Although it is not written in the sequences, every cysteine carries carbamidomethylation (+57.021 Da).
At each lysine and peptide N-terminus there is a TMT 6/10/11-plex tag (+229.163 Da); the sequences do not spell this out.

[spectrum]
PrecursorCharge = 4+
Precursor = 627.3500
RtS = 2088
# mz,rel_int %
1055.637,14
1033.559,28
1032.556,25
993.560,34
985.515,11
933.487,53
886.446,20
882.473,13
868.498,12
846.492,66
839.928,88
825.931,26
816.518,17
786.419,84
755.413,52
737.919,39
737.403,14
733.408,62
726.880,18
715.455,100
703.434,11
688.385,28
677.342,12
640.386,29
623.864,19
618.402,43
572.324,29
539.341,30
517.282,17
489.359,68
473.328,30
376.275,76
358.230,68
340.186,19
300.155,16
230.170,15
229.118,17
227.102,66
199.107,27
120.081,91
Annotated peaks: [(376.275, "y1"), (489.359, "y2"), (618.402, "y3"), (715.455, "y4"), (358.230, "y4²⁺"), (688.385, "y10²⁺"), (737.919, "y11²⁺"), (572.324, "b3"), (786.419, "b5"), (933.487, "b6"), (1032.556, "b7"), (199.107, "internal PE-CO"), (227.102, "internal PE"), (340.186, "internal PEI"), (120.081, "imm F"), (230.170, "cleaved tag"), (1033.559, "b7 13C")]
Sequences that fit: {"LNDVDFVVEAVPEIPELK + a sodium ion in place of a proton (+21.982 Da) (site open)": "90%"}
Taxon: Chaetomium thermophilum

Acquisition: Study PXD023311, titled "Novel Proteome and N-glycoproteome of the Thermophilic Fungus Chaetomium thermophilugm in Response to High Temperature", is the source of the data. Sample species: Thermochaetoides thermophila. Conditions of this sample: strain: CGMCC 3.17990; material: mycelium; medium: CCM medium; time: 3 days growth; temperature: 30, 50 and 55 °C mixed in one TMT set; fraction: 15. Digested with trypsin. Measured on Q Exactive Plus (HCD).